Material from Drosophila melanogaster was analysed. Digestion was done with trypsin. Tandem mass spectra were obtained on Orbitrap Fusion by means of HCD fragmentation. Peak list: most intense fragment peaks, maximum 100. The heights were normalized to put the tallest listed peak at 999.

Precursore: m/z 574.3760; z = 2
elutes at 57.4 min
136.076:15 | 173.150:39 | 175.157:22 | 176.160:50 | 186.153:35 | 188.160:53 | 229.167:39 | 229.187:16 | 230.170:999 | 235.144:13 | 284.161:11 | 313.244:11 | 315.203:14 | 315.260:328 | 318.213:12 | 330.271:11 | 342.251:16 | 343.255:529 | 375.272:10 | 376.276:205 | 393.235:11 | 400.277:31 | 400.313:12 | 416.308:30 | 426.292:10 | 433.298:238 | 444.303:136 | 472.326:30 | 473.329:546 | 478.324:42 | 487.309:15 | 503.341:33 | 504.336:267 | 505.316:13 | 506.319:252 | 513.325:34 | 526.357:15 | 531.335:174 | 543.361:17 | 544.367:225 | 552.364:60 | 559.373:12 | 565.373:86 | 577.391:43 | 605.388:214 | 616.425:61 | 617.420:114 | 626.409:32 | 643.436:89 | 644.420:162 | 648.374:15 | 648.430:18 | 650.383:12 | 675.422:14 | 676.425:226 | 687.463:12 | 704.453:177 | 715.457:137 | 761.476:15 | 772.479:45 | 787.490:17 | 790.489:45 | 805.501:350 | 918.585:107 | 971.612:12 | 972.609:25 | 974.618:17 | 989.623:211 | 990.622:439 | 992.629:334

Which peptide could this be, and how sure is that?
(tmt)-LTSLAGK(tmt), 99%

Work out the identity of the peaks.
- 230.170: tag ion
- 315.260: a1
- 343.255: b1
- 376.276: y1
- 416.308: a2
- 426.292: b2-H2O
- 433.298: y2
- 444.303: b2
- 487.309: y3-NH3
- 503.341: a3
- 504.336: y3
- 513.325: b3-H2O
- 531.335: b3
- 565.373: precursor-H2O++
- 616.425: a4
- 617.420: y4
- 626.409: b4-H2O
- 644.420: b4
- 687.463: a5
- 704.453: y5
- 715.457: b5
- 772.479: b6
- 787.490: y6-H2O
- 805.501: y6

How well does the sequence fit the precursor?
Against the calculated m/z of 574.3762, the error is -0.3 ppm.

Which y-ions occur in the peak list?
y1, y2, y3, y4, y5 and y6.